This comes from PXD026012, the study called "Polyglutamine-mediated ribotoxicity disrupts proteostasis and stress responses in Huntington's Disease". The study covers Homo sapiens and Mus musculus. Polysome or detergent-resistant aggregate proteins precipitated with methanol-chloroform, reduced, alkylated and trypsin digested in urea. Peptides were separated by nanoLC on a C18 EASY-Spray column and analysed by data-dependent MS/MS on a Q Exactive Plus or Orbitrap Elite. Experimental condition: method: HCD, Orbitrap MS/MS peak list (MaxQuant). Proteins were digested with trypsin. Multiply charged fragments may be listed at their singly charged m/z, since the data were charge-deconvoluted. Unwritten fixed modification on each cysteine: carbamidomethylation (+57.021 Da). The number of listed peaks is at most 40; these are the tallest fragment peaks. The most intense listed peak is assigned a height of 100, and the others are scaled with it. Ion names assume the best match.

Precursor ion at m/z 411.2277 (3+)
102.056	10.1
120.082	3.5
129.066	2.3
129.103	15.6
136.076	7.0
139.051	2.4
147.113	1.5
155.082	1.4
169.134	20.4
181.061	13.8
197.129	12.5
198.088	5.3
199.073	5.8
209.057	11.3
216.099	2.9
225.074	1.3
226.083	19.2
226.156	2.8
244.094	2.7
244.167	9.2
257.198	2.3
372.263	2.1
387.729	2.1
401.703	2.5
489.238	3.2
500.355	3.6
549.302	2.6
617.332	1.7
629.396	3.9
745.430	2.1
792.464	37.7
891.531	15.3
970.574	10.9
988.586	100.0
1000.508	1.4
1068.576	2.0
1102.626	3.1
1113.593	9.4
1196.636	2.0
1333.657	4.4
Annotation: 147.113 -> y(1) +K; 244.167 -> y(2) +P; 372.263 -> y(3) +K; 500.355 -> y(4) +K; 629.396 -> y(5) +E; 792.464 -> y(6) +Y; 891.531 -> y(7) +V; 988.586 -> y(8) +P; 1102.626 -> y(9) +N; 244.094 -> b(2) +EN; 129.103 -> y(1)-18; 226.156 -> y(2)-18; 387.729 -> y(6)-18(2+); 970.574 -> y(8)-18; 226.083 -> b(2)-18; 102.056 -> a(1); 216.099 -> a(2); 169.134 -> int. PV-28; 197.129 -> int. PV; 257.198 -> int. KK; 489.238 -> int. PVYE; 549.302 -> int. YEKK; 617.332 -> int. PVYEK; 745.430 -> int. PVYEKK; 136.076 -> immonium Y
Putative peptide: ENPVYEKKPK
Match probability: 99%
Close rivals: -
Monoisotopic mass: 1230.6608 Da; Matched intensity: 81%; Observed mass: 1230.661 Da; Order taken from the database: none